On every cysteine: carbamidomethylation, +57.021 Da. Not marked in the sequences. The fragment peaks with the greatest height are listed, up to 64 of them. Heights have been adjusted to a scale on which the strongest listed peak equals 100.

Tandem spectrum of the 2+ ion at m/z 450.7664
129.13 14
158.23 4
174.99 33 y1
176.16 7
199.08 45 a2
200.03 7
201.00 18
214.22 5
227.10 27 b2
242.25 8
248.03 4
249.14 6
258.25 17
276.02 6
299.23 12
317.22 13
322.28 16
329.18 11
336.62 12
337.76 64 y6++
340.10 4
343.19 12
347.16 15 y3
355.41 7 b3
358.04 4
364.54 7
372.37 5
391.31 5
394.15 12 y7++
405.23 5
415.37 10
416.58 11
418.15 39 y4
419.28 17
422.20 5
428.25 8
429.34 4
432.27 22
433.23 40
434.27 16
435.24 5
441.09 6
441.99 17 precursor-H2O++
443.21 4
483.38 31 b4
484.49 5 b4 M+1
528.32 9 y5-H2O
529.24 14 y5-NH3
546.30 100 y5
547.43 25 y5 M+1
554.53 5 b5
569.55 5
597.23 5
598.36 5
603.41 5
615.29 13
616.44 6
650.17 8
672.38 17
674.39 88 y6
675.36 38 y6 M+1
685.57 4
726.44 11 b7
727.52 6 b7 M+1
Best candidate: LIKQAGDR (99%)
Mods: none | Share of listed intensity explained: 58% | Bond coverage: 6 of 7 | From protein: PDZ domain-containing protein 8 (Pdzd8, B9EJ80) | Residues: 432-439 | Taxon: Mus musculus | Residues the ladder does not order: G6-D7

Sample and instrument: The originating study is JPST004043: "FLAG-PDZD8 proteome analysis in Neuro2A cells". Sample organism: Mus musculus. The study identifies proteins that bind PDZD8 in mouse Neuro2A cells. FLAG-PDZD8 complexes were purified with anti-FLAG antibody from cells stably expressing FLAG-PDZD8 or a control vector, and peptides found in the control were subtracted from those in the FLAG-PDZD8 pull-down. Experimental condition: strain: Neuro2A; material: anti-FLAG immunoprecipitate from whole cell extract; extract: anti-FLAG affinity purification, SDS-PAGE. Protein digestion was performed with trypsin. Mass spectrometer: LTQ Orbitrap. Fragment masses are of low resolution, good to about 0.5 m/z.